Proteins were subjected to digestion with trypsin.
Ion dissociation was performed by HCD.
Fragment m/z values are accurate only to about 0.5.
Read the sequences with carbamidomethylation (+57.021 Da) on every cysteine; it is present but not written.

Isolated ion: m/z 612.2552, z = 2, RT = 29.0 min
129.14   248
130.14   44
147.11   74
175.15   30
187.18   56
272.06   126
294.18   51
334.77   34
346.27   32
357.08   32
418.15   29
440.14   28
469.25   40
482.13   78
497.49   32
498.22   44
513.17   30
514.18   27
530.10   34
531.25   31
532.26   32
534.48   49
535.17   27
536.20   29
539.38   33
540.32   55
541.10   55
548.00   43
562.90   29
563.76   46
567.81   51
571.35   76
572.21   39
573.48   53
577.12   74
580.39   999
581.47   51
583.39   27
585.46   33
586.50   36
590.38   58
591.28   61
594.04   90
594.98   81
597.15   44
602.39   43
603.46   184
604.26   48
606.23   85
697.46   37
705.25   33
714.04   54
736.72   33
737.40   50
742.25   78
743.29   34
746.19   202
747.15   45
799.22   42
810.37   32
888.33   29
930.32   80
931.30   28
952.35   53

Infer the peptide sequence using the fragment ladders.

The precursor sits at m/z 612.2552 with charge 2+, so the neutral mass is 1222.496 Da.

y series (read from the C-terminus; start 19.018, water plus a proton):
y1 147.11: +128.09 = K/Q
y2 294.18: +147.07 = maybe F, or M(+15.99)
y4 482.13: +187.95 = maybe G + M, or S + T; order not shown
y5 597.15: +115.02 = D
y ion 952.35: +355.20 = a gap, left open
Final y -> MH+: 271.15 = maybe D + R; order not shown

b fragments, read from the N-terminus, starting with one proton (1.007):
b2 272.06: +271.05 = maybe D + R; order not shown
b4 498.22: +226.16 = maybe E + P, or L/I + L/I; order not shown
b6 742.25: +244.03 = maybe D + E, or F + P, or L/I + M, or M(+15.99) + P; order not shown
b7 799.22: +56.97 = G
b8 930.32: +131.10 = M
How far from the last b ion to MH+ minus water? 275.17 = maybe C(+57.02) + D, or F + K/Q, or K/Q + M(+15.99); order not shown

b 498.22 plus y 597.15 differs from the neutral mass plus two protons by 129.14 = E

What the steps support is <271.05><226.16>EDGM<147.07>(K/Q); they leave the rest open.

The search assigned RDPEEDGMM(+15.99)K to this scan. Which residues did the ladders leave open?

The gap of 271.05 is RD, calculated 271.128.
The gap of 226.16 is PE, calculated 226.095.
The gap of 147.07 is M(+15.99), calculated 147.035.
The whole peptide comes to 1222.496 Da, against 1222.496 measured.

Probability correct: 98%
Annotated peaks: a1+ or y1-H2O+ = 129.14; y1+ = 147.11; b2+ = 272.06; y2+ = 294.18; y4+ = 482.13; b4+ = 498.22; y5+ = 597.15; p-H2O++ = 603.46; b6+ = 742.25; b6+ isotope = 743.29; b7+ = 799.22; b8+ = 930.32; b8+ isotope = 931.30; y8+ = 952.35